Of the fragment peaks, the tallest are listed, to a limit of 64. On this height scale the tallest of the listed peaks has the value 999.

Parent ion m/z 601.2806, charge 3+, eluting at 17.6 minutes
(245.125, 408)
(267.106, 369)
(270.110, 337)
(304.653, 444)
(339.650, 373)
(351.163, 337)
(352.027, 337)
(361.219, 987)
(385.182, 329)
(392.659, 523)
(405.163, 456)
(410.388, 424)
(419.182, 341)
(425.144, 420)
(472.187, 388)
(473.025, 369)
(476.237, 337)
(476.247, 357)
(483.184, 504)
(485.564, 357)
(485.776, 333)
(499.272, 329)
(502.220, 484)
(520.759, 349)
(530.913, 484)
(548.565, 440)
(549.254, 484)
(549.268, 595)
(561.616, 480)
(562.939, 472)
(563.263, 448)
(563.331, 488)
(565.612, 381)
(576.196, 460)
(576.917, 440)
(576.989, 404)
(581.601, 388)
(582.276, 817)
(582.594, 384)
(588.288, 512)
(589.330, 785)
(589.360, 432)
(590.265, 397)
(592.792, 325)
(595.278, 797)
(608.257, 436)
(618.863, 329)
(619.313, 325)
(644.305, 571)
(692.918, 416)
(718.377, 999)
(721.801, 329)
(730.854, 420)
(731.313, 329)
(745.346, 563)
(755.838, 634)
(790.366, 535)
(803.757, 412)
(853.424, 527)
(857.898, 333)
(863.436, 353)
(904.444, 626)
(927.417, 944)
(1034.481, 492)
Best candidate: GTHEKDTEGEELDVSR (prob. 90%)
Share of listed intensity explained: 22%
Bond coverage: 7 of 15
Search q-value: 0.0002
Organism: Homo sapiens
Specificity: one end was not made by the enzyme
Order not shown by the fragments: T2-T7, G9-E10, V14-R16
Labelled peaks:
| m/z | ion |
|---|---|
| 245.125 | y2-NH3 |
| 361.219 | y3 |
| 385.182 | b7(2+) |
| 476.247 | y4 |
| 582.276 | y15(3+) |
| 589.330 | y5 |
| 595.278 | parent-H2O(3+) |
| 718.377 | y6 |
| 745.346 | y13-NH3(2+) |
| 904.444 | y8 |

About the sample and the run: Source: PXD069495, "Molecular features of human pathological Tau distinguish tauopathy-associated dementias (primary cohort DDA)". Taxon: Homo sapiens. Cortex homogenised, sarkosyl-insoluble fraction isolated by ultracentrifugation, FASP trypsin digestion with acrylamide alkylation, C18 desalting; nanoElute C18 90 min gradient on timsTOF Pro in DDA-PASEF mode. Recorded for this sample: material: cerebral cortex; clinical group: Alzheimer disease; extract: sarkosyl-insoluble fraction. Cleavage enzyme: trypsin. The spectra were recorded on timsTOF Pro.